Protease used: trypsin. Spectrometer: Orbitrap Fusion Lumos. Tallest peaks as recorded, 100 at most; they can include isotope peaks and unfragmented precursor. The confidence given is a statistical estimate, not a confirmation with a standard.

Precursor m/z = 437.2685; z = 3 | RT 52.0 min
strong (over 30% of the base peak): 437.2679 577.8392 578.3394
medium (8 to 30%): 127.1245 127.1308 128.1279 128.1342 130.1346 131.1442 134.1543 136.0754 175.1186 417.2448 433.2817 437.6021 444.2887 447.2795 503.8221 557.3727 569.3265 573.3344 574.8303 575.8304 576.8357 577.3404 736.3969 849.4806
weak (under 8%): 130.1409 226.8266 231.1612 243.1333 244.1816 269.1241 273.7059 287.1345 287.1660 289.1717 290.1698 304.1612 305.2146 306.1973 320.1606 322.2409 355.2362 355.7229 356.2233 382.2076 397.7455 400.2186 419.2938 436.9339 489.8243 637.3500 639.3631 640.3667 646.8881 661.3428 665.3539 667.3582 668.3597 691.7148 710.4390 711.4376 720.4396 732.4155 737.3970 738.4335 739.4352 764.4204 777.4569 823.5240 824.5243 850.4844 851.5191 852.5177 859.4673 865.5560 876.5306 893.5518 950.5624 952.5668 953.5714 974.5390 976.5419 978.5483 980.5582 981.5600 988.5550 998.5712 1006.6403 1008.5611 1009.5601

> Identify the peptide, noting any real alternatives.
#1 (tmtpro)-RIYGVLER (99%)

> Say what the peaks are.
175.12 y1
304.16 y2
417.24 y3
573.33 y5
736.40 y6
849.48 y7
231.16 b1^2+
397.75 b4^2+
893.55 b5
447.28 b5^2+
1006.64 b6
503.82 b6^2+
287.13 y2-NH3
400.22 y3-NH3
557.37 b2-NH3
720.44 b3-NH3
777.46 b4-NH3
876.53 b5-NH3
865.56 a5
437.27 p^3+
243.13 internal LE
320.16 internal YGV
136.08 immonium Y
305.21 whole tag
127.12 tag reporter
127.13 tag reporter
128.13 tag reporter
128.13 tag reporter
130.13 tag reporter
130.14 tag reporter
131.14 tag reporter
134.15 tag reporter
437.60 p^3+ 13C
737.40 y6 13C
850.48 y7 13C